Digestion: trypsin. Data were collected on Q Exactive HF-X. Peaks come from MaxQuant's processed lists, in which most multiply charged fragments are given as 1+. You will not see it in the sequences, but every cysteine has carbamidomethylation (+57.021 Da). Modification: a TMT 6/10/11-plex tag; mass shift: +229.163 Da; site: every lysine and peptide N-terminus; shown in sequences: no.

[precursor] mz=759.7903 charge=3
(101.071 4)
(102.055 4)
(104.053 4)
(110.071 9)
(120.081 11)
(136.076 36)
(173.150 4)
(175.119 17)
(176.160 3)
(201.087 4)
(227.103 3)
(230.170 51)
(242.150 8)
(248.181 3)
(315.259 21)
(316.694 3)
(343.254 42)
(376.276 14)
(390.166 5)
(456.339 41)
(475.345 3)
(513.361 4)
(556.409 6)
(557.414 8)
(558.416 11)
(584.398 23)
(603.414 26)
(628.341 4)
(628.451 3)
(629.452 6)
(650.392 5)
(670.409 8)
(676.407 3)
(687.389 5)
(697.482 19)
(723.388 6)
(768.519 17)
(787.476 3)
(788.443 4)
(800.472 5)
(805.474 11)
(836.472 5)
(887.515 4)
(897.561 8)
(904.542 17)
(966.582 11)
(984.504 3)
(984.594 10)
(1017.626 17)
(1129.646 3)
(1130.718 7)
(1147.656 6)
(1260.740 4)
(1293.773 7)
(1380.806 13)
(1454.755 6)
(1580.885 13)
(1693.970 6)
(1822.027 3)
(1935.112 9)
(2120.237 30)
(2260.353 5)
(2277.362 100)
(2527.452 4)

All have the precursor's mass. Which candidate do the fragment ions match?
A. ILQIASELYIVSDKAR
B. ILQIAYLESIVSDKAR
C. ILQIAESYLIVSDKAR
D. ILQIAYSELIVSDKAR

Option C, ILQIAESYLIVSDKAR. Matching b and y ions: 17 for A, 15 for B, 21 for C and 17 for D.

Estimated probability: 0.99
Fragment matches:
y1	175.119
y3	603.414
y5	805.474
y6	904.542
y7	1017.626
y8	1130.718
y9	1293.773
y10	1380.806
y12	1580.885
y13	1693.970
y14	1822.027
y15	1935.112
b1	343.254
b2	456.339
b3	584.398
b4	697.482
b5	768.519
b6	897.561
b7	984.594
b8	1147.656
b9	1260.740
y5-NH3	788.443
y6-NH3	887.515
b7-H2O	966.582
b8-H2O	1129.646
a1	315.259
p	2277.362
int(AE)	201.087
int(LQ)	242.150
imm. Q	101.071
imm. E	102.055
imm. Y	136.076
cleaved tag	230.170